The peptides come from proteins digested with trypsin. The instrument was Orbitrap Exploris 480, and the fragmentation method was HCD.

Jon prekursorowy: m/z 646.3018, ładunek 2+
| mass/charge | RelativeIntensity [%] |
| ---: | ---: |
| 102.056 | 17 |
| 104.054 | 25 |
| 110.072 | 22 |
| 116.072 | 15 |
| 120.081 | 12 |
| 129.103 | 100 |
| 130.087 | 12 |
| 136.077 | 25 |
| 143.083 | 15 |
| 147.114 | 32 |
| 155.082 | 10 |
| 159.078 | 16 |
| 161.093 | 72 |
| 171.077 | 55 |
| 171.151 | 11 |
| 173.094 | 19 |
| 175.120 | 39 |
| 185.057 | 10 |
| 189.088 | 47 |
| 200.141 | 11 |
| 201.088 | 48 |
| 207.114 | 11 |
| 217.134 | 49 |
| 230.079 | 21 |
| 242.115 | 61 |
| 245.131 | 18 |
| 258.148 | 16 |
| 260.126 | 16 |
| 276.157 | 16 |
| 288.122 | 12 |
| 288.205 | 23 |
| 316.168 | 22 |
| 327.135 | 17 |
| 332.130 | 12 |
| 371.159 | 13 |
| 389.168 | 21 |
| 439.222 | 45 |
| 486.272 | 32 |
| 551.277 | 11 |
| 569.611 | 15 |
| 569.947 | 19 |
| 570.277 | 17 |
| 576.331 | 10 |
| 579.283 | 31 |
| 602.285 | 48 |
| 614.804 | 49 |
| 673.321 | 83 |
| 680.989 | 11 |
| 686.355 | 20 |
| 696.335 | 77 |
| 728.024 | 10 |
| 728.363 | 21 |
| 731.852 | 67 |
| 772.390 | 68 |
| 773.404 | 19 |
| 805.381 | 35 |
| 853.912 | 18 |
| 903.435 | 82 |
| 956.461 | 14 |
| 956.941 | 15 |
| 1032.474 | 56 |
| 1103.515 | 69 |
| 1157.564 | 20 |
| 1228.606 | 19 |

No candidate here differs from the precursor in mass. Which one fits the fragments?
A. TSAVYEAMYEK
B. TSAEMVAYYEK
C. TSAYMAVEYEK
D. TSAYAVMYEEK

Result: B, TSAEMVAYYEK. Matched b and y ion counts: 7 for A, 12 for B, 7 for C and 6 for D.

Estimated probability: 0.99
Fragment annotation:
102.056  E immonium
104.054  M immonium
129.103  y(1)-H2O
130.087  y(1)-NH3
136.077  Y immonium
147.114  y(1)
159.078  SA internal
161.093  a(2)
171.077  b(2)-H2O
173.094  AE-CO internal
189.088  b(2)
201.088  AE internal
242.115  b(3)-H2O
258.148  y(2)-H2O
260.126  b(3)
276.157  y(2)
288.122  SAE internal
327.135  YY internal
332.130  AEM internal
371.159  b(4)-H2O
389.168  b(4)
439.222  y(3)
602.285  y(4)
673.321  y(5)
772.390  y(6)
903.435  y(7)
1032.474  y(8)
1103.515  y(9)